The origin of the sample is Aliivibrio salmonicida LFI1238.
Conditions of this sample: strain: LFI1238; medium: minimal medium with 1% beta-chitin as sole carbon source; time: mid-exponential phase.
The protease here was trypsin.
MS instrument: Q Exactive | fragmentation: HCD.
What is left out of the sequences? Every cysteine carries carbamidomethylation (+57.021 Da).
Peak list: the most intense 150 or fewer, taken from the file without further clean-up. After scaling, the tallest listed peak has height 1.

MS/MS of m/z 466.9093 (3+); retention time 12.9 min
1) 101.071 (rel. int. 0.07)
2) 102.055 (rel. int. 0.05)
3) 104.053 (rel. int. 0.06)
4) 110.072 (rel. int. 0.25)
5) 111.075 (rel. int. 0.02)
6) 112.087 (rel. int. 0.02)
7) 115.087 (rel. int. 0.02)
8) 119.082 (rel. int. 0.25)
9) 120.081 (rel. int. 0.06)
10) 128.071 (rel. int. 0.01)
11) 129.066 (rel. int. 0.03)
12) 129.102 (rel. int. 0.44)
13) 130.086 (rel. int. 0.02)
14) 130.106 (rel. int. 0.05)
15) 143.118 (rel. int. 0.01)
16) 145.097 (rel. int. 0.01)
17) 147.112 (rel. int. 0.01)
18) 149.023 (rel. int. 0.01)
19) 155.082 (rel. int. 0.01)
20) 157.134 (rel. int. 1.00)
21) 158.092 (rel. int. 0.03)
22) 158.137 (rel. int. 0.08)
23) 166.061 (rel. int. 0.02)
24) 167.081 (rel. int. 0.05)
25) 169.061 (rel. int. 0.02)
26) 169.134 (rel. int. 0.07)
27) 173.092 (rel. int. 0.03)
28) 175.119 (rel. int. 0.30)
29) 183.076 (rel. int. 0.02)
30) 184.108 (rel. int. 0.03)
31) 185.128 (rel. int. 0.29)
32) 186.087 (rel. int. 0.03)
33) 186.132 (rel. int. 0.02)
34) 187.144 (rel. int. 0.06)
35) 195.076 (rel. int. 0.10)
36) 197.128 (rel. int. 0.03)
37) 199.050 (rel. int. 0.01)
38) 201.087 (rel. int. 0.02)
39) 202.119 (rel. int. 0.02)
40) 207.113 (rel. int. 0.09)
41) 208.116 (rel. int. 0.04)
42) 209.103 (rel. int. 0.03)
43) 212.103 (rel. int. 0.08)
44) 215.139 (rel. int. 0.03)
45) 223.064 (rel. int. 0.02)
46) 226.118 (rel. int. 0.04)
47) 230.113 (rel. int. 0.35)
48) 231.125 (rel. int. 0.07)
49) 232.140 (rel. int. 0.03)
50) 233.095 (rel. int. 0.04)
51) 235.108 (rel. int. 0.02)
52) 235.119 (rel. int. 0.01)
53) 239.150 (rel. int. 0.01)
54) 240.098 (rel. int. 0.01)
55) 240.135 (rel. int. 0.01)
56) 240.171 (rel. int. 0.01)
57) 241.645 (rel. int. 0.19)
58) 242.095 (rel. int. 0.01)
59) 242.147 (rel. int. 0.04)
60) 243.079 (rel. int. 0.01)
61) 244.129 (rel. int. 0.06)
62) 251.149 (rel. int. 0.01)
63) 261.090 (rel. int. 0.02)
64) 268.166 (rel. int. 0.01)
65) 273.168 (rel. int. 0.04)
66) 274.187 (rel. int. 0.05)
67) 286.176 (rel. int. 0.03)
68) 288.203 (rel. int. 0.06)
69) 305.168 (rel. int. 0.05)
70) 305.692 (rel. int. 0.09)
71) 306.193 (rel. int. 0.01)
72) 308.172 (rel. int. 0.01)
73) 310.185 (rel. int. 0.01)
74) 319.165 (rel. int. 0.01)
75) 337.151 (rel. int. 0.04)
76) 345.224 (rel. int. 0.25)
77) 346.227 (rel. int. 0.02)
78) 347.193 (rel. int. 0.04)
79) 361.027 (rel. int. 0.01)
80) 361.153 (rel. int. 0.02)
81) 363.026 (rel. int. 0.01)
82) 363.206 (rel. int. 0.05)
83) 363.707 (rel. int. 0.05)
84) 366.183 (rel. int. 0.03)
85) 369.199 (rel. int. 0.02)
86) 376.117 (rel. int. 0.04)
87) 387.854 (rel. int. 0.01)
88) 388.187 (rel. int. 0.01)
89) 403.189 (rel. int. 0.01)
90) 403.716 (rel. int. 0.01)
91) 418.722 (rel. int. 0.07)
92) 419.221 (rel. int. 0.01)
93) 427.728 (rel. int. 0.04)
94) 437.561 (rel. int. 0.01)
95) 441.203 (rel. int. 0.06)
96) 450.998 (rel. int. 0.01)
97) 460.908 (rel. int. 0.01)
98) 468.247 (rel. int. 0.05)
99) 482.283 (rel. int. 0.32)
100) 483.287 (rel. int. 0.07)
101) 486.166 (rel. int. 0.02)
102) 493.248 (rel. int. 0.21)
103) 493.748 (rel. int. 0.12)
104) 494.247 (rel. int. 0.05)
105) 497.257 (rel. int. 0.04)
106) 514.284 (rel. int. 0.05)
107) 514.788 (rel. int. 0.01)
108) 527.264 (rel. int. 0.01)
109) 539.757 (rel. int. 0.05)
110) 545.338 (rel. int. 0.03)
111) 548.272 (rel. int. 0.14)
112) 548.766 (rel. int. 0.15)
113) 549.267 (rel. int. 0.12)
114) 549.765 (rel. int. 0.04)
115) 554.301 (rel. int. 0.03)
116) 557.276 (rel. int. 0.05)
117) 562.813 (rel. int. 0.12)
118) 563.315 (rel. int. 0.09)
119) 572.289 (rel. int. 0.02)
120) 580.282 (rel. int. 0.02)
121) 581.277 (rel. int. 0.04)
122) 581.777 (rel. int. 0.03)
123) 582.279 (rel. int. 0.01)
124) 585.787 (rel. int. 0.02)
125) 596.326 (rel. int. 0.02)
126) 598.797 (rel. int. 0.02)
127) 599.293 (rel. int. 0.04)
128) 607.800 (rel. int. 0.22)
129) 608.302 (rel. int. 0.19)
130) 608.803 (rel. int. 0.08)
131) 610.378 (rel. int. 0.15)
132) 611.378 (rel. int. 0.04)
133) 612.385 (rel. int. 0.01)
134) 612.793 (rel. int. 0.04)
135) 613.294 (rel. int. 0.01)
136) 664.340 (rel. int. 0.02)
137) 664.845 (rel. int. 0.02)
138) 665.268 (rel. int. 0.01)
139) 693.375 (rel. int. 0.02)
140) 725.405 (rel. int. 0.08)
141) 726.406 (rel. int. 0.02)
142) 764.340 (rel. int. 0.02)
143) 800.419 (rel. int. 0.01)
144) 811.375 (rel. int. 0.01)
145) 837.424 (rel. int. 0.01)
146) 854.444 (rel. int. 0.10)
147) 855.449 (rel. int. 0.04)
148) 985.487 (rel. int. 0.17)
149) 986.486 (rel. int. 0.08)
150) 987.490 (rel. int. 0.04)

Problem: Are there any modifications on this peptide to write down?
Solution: No reportable modification.

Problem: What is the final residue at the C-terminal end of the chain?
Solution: R = arginine.

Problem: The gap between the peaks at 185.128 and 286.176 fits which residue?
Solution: The spacing of 101.048 matches threonine (T), whose residue mass is 101.048.

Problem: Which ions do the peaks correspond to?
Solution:
101.071 imm. Q
102.055 imm. E
104.053 imm. M
110.072 imm. H
111.075 imm. H+i
112.087 imm. R-NH3
157.134 a2
158.092 y1-NH3
158.137 a2+i
175.119 y1
185.128 b2
186.132 b2+i
187.144 int LT-CO
197.128 int LT-H2O
202.119 int TQ-CO
209.103 int HA
212.103 int TQ-H2O
215.139 int LT
230.113 int TQ
233.095 int ME-CO
241.645 y4²⁺
242.147 y4²⁺+i
243.079 int ME-H2O
244.129 int DK
261.090 int ME
268.166 b3-H2O
274.187 y2
286.176 b3
305.692 y5²⁺
306.193 y5²⁺+i
308.172 int HAV
345.224 y3
346.227 y3+i
361.153 int TQM
363.206 y6²⁺
363.707 y6²⁺+i
376.117 int MED
418.722 y7-H2O²⁺
419.221 y7-H2O²⁺+i
427.728 y7²⁺
460.908 p-H2O³⁺
482.283 y4
483.287 y4+i
493.248 y8²⁺
493.748 y8²⁺+i
494.247 y8²⁺+2i
527.264 b5-H2O
548.272 y9-H2O²⁺
548.766 y9-NH3²⁺
549.267 y9-NH3²⁺+i
549.765 y9-NH3²⁺+2i
557.276 y9²⁺
598.797 y10-H2O²⁺
599.293 y10-NH3²⁺
607.800 y10²⁺
608.302 y10²⁺+i
608.803 y10²⁺+2i
610.378 y5
611.378 y5+i
612.385 y5+2i
664.340 y11²⁺
664.845 y11²⁺+i
725.405 y6
726.406 y6+i
837.424 y7-NH3
854.444 y7
855.449 y7+i
985.487 y8
986.486 y8+i
987.490 y8+2i

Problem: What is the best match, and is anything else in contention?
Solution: ALTQMEDKHAVR - 0.99

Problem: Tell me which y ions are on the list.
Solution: y1, y2, y3, y4, y5, y6, y7, y8, y9, y10 and y11.

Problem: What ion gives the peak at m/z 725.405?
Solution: m/z 725.405 represents y6, namely the last 6 residues (DKHAVR), charge 1+.